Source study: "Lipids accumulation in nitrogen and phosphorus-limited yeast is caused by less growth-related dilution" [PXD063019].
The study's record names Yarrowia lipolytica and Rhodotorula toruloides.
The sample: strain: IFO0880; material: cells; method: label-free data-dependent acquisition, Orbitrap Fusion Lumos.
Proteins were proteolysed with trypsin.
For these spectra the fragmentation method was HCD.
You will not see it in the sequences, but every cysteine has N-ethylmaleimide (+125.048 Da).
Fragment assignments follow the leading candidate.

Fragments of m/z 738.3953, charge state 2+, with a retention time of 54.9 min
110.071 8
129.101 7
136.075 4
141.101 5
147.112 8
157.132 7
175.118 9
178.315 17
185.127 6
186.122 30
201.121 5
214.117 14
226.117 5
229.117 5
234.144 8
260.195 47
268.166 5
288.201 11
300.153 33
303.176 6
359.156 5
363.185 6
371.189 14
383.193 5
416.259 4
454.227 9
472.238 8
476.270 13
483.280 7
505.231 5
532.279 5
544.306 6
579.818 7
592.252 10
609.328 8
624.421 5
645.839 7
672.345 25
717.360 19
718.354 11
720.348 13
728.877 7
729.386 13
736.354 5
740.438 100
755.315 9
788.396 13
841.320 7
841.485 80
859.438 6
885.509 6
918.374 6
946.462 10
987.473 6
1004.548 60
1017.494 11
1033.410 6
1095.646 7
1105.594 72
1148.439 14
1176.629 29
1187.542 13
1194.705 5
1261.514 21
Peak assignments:
  175.118 y1 +R
  303.176 y2 +Q
  416.259 y3 +I
  740.438 y6 +PVQ
  841.485 y7 +T
  1004.548 y8 +Y
  1105.594 y9 +T
  1176.629 y10 +A
  300.153 b3 +ADI
  371.189 b4 +A
  472.238 b5 +T
  736.354 b7 +YT
  579.818 y10-H2O++
  454.227 b5-H2O
  729.386 prec-H2O++
  157.132 int(IA-CO)
  185.127 int(IA)
  201.121 int(DI-CO)
  229.117 int(DI)
  136.075 Imm-Y
Top candidate: ADIATYTPVQIQR (confidence 0.99)
Mods: none | Monoisotopic mass: 1474.7780 Da | Mass error: -1.3 ppm | Intensity explained: 51% | Backbone bonds with an ion: 8 of 12